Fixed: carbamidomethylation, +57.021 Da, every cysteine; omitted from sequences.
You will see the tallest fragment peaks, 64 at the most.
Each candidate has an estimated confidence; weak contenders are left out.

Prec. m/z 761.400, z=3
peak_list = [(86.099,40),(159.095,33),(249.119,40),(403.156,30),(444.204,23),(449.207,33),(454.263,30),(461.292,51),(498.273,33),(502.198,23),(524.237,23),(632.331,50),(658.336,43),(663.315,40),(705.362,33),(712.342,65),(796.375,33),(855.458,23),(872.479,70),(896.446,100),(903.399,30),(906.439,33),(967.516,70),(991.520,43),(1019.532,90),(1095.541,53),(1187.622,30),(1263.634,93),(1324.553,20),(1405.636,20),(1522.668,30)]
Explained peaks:
86.099 → immonium L/I
632.331 → y12 2+
906.439 → b9
991.520 → a10
1019.532 → b10
1263.634 → b12
Match: ALYGQTNASLFPTVNAALSSTR - toss-up
Observed mass: 2281.178 Da

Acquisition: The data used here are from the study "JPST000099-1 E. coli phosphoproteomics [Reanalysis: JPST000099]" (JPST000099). The origin of the sample is Escherichia coli. The sample: extract: phosphopeptide enrichment. Proteolysis was carried out with trypsin. The experiment used TripleTOF 5600 as its mass spectrometer.